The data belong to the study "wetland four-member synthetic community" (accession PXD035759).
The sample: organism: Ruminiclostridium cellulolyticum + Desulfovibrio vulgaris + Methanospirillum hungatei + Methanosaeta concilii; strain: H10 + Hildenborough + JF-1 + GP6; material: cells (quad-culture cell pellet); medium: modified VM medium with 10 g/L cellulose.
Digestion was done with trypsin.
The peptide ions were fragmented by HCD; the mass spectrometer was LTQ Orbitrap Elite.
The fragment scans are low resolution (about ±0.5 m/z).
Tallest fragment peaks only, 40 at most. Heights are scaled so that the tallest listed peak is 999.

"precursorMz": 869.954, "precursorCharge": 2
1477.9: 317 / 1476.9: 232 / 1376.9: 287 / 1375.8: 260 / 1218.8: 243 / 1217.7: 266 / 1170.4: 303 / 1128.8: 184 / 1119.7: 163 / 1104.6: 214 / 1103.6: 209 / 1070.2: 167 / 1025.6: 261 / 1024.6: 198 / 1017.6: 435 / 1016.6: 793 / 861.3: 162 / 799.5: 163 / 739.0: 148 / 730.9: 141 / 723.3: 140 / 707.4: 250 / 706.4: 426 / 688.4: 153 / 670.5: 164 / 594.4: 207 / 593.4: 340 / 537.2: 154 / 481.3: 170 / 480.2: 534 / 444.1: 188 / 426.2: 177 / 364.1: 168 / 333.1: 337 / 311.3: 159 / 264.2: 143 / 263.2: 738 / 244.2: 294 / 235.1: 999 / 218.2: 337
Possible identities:
1. VYTGTNSPNVLLFDKA | 0.99
Elemental formula: C79H123N19O25
Monoisotopic mass: 1737.8938 Da
Backbone bonds with an ion: 10 of 15
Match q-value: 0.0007
Protein match: Uncharacterized protein (Ccel_0835, B8I8H9)
Position in protein: 172-187
Organism: Ruminiclostridium cellulolyticum
Neutral mass: 1737.893 Da
Termini: one end was not made by the enzyme
What each peak is:
* 218.2 = y2
* 235.1 = a2
* 263.2 = b2
* 333.1 = y3
* 364.1 = b3
* 480.2 = y4
* 481.3 = y4 isotope
* 593.4 = y5
* 688.4 = y6-H2O or y13++
* 706.4 = y6
* 707.4 = y6 isotope
* 723.3 = b7
* 739.0 = y14++
* 861.3 = p-H2O++
* 1016.6 = y9
* 1017.6 = y9 isotope
* 1103.6 = y10
* 1217.7 = y11
* 1218.8 = y11 isotope
* 1375.8 = y13
* 1476.9 = y14